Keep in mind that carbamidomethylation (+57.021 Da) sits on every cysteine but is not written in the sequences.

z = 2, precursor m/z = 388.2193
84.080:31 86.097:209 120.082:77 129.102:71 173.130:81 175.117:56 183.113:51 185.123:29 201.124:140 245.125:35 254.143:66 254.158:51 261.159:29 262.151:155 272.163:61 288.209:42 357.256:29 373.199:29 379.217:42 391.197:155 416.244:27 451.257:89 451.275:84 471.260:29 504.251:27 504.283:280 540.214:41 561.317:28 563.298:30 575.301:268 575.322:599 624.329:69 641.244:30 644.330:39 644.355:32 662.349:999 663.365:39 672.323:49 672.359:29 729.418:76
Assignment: LSALESR (70%); or ISALESR (30%)
The I/L forms fit the peaks equally well.
Observed mass: 774.424 Da
Peak identities for the leading candidate: immonium L/I 86.097 | a2 173.130 | y1 175.117 | b2-H2O 183.113 | b2 201.124 | y2-NH3 245.125 | y2 262.151 | b3 272.163 | parent-H2O^2 379.217 | y3 391.197 | y4 504.283 | y5 575.322 | y6-H2O 644.330 | y6 662.349

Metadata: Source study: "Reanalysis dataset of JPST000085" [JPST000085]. The sample was obtained from Homo sapiens. Sample conditions: strain: 585A1 induced pluripotent stem cell line; material: cells. Proteolysis: trypsin. Measurements were performed with TripleTOF 5600 as the instrument.